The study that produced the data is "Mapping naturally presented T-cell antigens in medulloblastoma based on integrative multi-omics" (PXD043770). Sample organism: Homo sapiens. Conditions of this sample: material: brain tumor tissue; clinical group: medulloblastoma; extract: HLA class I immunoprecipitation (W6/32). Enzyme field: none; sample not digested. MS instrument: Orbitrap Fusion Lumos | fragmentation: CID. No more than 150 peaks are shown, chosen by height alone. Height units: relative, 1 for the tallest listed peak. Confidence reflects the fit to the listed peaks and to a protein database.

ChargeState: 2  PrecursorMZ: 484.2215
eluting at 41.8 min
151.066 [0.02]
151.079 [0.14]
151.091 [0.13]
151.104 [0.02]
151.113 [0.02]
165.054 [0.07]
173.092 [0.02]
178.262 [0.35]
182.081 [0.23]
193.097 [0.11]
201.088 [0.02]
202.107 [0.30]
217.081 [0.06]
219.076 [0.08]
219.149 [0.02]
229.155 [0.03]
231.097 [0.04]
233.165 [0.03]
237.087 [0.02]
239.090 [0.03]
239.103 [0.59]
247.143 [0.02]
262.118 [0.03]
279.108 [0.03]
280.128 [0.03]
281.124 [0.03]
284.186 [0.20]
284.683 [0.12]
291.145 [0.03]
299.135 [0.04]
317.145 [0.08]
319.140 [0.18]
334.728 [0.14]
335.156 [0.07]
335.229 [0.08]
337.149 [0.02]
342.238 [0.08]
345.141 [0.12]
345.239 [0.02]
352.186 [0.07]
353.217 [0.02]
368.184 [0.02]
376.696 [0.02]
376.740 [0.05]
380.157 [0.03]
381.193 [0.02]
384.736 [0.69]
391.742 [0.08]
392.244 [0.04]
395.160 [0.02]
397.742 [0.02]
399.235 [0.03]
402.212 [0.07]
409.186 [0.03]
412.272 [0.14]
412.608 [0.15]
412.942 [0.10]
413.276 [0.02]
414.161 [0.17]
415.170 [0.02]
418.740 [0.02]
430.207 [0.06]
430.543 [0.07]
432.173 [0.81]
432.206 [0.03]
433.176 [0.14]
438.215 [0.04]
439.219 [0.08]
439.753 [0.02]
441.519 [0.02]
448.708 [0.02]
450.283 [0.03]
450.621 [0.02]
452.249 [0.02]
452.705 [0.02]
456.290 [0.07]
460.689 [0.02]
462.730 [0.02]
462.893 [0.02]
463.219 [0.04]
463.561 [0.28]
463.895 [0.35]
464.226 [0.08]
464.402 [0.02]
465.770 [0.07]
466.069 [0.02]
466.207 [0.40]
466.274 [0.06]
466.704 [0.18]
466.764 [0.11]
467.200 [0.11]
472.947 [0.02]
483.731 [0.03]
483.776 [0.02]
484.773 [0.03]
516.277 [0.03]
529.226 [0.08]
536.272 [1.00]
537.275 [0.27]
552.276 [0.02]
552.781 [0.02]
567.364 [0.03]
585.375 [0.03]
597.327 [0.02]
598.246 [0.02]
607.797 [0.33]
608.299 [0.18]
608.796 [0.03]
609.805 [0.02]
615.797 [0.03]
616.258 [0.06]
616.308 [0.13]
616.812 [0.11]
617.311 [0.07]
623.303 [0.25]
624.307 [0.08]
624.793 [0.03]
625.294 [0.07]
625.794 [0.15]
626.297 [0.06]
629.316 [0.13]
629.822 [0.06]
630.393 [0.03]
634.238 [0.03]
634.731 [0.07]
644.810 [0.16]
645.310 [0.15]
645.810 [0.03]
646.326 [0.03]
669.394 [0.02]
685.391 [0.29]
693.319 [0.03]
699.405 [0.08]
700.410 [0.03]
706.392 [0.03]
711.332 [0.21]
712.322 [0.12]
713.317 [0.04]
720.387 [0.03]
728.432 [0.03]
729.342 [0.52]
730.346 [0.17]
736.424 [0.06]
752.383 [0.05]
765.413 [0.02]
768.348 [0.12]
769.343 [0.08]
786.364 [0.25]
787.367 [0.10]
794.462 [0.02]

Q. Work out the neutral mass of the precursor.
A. The calculation (m/z − 1.00728) × 2 returns 966.428 Da.

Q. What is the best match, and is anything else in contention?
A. SEQSPSIGY [0.99]

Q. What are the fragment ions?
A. y1 at 182.08; y2 at 239.10; y3 at 352.19; y4 at 439.22; y5 at 536.27; y6 at 623.30; b2 at 217.08; b3 at 345.14; b4 at 432.17; b5 at 529.23; b6 at 616.26; b7 at 729.34; b8 at 786.36; b4-18 at 414.16; b6-18 at 598.25; b7-18 at 711.33; b7-17 at 712.32; b8-18 at 768.35; a3 at 317.15; b4 M+1 at 433.18; y5 M+1 at 537.28; y6 M+1 at 624.31; b7 M+1 at 730.35; b8 M+1 at 787.37

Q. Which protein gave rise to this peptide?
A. Endoribonuclease Dicer (DICER1, Q9UPY3), residues 1277 to 1285.